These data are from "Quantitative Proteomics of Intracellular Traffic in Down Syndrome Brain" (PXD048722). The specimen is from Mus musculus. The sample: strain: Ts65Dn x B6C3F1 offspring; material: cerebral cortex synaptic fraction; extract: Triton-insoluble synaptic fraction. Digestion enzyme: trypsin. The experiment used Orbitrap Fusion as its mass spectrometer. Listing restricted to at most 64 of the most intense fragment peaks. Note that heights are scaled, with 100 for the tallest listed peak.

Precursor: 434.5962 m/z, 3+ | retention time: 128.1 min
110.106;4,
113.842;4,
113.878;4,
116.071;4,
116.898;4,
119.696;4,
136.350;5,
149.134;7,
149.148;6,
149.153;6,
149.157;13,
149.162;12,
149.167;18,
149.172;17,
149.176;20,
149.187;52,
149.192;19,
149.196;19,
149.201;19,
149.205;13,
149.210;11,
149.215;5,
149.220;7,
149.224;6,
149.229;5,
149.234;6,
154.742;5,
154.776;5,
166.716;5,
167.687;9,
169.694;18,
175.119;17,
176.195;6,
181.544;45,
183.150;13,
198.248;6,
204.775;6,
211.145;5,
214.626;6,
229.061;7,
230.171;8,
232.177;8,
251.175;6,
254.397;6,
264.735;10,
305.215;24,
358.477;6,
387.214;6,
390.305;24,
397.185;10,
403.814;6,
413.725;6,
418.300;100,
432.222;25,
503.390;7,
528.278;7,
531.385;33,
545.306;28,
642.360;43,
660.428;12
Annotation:
- 175.12: y1
- 432.22: y3
- 545.31: y4
- 642.36: y5
- 418.30: b1
- 531.39: b2
- 660.43: b3
- 528.28: y4-NH3
- 390.31: a1
- 503.39: a2
- 305.22: whole tag
Peptide: [+304.2071]-LLEPLQER (prob. 99%)
Elemental formula: C52[13C]7H101N13[15N]2O17; Theoretical neutral mass: 1300.7675 Da; Error: -0.6 ppm; Share of listed intensity explained: 39%; Backbone bonds with an ion: 6 of 7; Protein's organism: Mus musculus; Observed mass: 1300.767 Da; Stretches of unproven order: Q6-E7